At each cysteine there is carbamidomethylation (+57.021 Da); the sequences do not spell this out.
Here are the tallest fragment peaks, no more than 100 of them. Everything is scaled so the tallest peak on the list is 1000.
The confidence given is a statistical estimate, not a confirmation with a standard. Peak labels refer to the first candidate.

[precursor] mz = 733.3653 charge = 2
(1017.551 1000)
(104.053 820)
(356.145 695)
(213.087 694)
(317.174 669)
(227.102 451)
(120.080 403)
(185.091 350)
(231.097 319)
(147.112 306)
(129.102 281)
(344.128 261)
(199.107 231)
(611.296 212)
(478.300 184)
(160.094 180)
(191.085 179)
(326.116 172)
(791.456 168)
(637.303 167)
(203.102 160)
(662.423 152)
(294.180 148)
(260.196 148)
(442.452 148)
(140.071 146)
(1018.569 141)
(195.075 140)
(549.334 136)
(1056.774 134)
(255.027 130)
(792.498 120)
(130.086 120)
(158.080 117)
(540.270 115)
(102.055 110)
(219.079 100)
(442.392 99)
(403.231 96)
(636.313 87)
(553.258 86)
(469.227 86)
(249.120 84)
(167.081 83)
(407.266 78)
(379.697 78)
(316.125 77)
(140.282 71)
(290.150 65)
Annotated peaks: 147.112 -> y1 +K, 260.196 -> y2 +L, 407.266 -> y3 +F, 478.300 -> y4 +A, 549.334 -> y5 +A, 662.423 -> y6 +L, 791.456 -> y7 +E, 1017.551 -> y9 +PE, 231.097 -> b2 +ET, 129.102 -> y1-H2O, 130.086 -> y1-NH3, 213.087 -> b2-H2O, 344.128 -> b3-H2O, 102.055 -> a1, 203.102 -> a2, 167.081 -> int(SP-H2O), 185.091 -> int(SP), 191.085 -> int(MS-CO), 199.107 -> int(PE-CO), 219.079 -> int(MS), 227.102 -> int(PE), 290.150 -> int(AAF), 356.145 -> int(PEE), 403.231 -> int(LAAF), 469.227 -> int(PEEL), 104.053 -> imm M, 120.080 -> imm F
Top candidate: ETMSPEELAAFLK
How sure: very strong, 99%
Modified residues: none | Monoisotopic mass: 1464.7170 Da | Error: -0.7 ppm | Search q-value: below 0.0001 | Protein match: Uncharacterized protein (HMPREF9195_01964, A0AA87TEI7) | Position in protein: 179-191 | Order not fixed by the main ion series: E1-T2, M3-S4, P5-E6

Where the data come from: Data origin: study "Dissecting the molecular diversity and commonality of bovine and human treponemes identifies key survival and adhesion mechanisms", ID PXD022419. The sample was digested using trypsin. For these measurements the instrument was Q Exactive.